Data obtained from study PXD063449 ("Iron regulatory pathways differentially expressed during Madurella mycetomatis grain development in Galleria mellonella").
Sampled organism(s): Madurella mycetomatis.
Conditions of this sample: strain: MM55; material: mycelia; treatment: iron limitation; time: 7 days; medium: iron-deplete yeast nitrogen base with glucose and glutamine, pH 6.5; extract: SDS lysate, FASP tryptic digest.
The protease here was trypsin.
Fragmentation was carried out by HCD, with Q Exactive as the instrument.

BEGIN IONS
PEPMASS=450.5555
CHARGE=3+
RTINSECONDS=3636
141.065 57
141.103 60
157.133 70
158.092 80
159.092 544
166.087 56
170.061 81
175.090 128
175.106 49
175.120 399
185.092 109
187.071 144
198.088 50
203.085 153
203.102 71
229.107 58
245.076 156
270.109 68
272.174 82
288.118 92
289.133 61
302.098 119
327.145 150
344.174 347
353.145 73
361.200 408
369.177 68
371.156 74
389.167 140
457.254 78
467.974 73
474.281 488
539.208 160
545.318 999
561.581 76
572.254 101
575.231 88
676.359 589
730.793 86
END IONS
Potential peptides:
* TTADEGVMALWR [99%]
PTMs: none | Formula: C58H92N16O19S | Calculated monoisotopic mass: 1348.6445 Da | Precursor error: +0.1 ppm | Share of listed intensity explained: 80% | Backbone bonds with an ion: 8 of 11 | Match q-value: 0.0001 | Protein match: ADP/ATP translocase (MMYC01_202288, A0A175W8L2) | Organism: Madurella mycetomatis | Precursor neutral mass: 1348.645 Da | Stretches of unproven order: A3-D4, E5-G6
Ions assigned: {"158.092": "y1-NH3", "159.092": "W immonium", "175.090": "int MA-CO", "175.106": "a2", "175.120": "y1", "185.092": "b2-H2O", "187.071": "int AD", "203.085": "int MA", "203.102": "b2", "245.076": "int DE", "270.109": "int TAD-H2O", "288.118": "int TAD", "302.098": "int DEG", "344.174": "y2-NH3", "361.200": "y2", "371.156": "b4-H2O", "389.167": "b4", "457.254": "y3-NH3", "474.281": "y3", "545.318": "y4", "575.231": "b6", "676.359": "y5"}